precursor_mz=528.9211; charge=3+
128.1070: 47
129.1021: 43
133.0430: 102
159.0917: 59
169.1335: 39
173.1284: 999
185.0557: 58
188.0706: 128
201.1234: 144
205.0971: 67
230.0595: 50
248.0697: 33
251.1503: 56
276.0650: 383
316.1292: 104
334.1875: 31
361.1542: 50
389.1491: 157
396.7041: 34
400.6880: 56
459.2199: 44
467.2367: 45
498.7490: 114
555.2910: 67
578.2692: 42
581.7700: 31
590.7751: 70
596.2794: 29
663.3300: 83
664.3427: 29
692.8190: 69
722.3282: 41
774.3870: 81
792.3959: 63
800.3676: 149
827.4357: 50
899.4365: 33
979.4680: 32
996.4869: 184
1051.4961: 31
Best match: SIC[Carbamidomethyl]DLPVHSNKEW (very high, 99%)
PTMs: carbamidomethylation on C3
Theoretical neutral mass: 1583.7402 Da
Precursor mass error: +0.8 ppm
Bonds covered: 7 of 12
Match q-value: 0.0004
Source protein: Matrin-3 (MATR3, P43243)
Taxon: Homo sapiens
Cleavage: one end was not made by the enzyme
Residues the ladder does not order: S1-I2, H8-E12
Ions assigned: 133.0430 imm(C(cam)) | 159.0917 imm(W) | 173.1284 a2 | 201.1234 b2 | 205.0971 y1 | 248.0697 int(C[Carbamidomethyl]D-CO) | 276.0650 int(C[Carbamidomethyl]D) | 316.1292 y2-H2O | 334.1875 int(PVH) | 361.1542 b3 | 389.1491 int(IC[Carbamidomethyl]D) | 400.6880 y6^2 | 459.2199 int(SNKE) | 467.2367 int(HSNK) | 498.7490 y8^2 | 555.2910 y9^2 | 692.8190 y11^2 | 800.3676 y6 | 899.4365 y7 | 979.4680 y8-NH3 | 996.4869 y8

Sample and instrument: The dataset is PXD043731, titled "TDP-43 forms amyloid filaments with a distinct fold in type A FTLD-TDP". The sample is from Homo sapiens. Enzyme used for proteolysis: chymotrypsin. How were the spectra acquired? On Orbitrap Eclipse, using HCD.